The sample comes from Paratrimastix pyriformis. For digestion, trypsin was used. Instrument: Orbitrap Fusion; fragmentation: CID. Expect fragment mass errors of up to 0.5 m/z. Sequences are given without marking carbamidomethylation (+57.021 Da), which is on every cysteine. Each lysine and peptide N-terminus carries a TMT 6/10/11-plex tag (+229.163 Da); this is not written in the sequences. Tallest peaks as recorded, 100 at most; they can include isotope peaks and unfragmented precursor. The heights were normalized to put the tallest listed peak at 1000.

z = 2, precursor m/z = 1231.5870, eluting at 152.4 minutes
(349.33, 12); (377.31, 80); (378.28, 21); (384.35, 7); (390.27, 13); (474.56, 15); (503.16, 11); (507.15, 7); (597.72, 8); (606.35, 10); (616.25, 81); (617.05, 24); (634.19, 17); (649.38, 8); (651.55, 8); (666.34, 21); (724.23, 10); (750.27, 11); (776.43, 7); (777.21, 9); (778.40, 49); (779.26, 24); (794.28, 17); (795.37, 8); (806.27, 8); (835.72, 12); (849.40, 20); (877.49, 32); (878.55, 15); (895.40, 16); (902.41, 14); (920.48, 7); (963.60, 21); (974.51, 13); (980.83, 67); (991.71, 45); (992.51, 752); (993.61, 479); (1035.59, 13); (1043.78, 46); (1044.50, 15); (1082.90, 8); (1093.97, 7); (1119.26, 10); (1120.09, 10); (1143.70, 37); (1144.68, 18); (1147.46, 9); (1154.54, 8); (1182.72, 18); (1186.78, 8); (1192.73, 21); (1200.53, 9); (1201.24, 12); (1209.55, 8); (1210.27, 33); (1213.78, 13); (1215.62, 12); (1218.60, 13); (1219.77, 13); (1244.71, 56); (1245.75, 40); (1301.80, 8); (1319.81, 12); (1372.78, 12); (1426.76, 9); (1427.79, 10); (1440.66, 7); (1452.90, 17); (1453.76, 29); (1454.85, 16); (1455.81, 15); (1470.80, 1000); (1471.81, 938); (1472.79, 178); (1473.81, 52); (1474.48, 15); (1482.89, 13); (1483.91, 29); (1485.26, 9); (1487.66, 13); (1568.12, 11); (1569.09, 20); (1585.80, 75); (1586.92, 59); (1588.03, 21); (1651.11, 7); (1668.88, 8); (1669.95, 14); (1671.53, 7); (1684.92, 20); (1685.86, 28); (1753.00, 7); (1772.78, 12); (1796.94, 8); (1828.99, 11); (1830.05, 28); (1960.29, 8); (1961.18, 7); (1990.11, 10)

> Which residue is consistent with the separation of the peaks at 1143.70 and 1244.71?
The spacing comes out at 101.01. That corresponds to threonine (T), residue mass 101.05.

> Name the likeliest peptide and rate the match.
FPCGSVDPETYWQYLASGR
Certainty: 0.99
Also possible: none close

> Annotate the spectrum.
b1 at 377.31; b1 iso1 at 378.28; b3-H2O at 616.25; b3-H2O iso1 at 617.05; y6 at 666.34; b5 at 778.40; b5 iso1 at 779.26; a6 at 849.40; b6 at 877.49; b6 iso1 at 878.55; y8-NH3 at 963.60; b7 at 992.51; b7 iso1 at 993.61; y18²⁺ at 1043.78; y9 at 1143.70; y9 iso1 at 1144.68; y10 at 1244.71; y10 iso1 at 1245.75; y12-NH3 at 1453.76; y12-NH3 iso1 at 1454.85; y12 at 1470.80; y12 iso1 at 1471.81; y13 at 1585.80; y13 iso1 at 1586.92; y14 at 1684.92

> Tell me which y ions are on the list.
y6, y9, y10, y12, y13, y14 and y18.

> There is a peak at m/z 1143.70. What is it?
m/z 1143.70 is due to y9, that is, the last 9 residues (YWQYLASGR), charge 1+.